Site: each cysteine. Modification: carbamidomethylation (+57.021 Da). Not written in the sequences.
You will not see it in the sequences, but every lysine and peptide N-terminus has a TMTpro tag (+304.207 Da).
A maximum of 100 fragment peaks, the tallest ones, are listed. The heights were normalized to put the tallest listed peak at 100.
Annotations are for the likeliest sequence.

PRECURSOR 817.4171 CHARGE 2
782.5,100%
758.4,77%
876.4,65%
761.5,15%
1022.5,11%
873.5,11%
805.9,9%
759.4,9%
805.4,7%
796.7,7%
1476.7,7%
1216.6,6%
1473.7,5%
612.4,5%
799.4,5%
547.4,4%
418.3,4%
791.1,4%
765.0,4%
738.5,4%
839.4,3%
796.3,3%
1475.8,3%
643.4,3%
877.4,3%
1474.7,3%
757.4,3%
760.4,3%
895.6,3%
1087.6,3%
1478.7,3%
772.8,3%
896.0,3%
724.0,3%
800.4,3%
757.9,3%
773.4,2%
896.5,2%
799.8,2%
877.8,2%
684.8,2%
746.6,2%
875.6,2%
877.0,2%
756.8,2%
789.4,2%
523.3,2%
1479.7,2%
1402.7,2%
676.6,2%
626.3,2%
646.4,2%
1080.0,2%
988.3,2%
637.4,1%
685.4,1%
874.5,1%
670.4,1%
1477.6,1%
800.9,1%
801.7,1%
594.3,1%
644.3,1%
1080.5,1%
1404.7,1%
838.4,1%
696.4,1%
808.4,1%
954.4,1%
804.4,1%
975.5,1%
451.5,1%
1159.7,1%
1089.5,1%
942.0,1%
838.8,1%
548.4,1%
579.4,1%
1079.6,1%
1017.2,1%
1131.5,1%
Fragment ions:
- 547.4: b2
- 548.4: b2 isotope
- 643.4: y5-18
- 758.4: y6
- 759.4: y6 isotope
- 761.5: b4
- 873.5: y7
- 874.5: y7 isotope
- 876.4: b5
- 1087.6: y9
Proposed sequence: IEVDDPWGWGR
Certainty: almost certain
Next best: n/a
Formula: C69[13C]7H109N17[15N]2O21
Calculated mass: 1632.8221 Da
Error: -1.5 ppm
Bond coverage: 3 of 10
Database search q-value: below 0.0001
Protein's organism: Streptomyces formicae
Precursor neutral mass: 1632.820 Da
Order not shown by the fragments: I1-E2, V3-D4, P6-R11

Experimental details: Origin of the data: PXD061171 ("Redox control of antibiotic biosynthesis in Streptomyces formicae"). This sample is of Streptomyces formicae origin. Recorded for this sample: material: whole-cell biomass; medium: SFM agar; time: 5 days growth. For digestion, trypsin was used. The spectra come from Orbitrap Eclipse, and fragmentation was by CID. The fragment scans are low resolution (about ±0.5 m/z).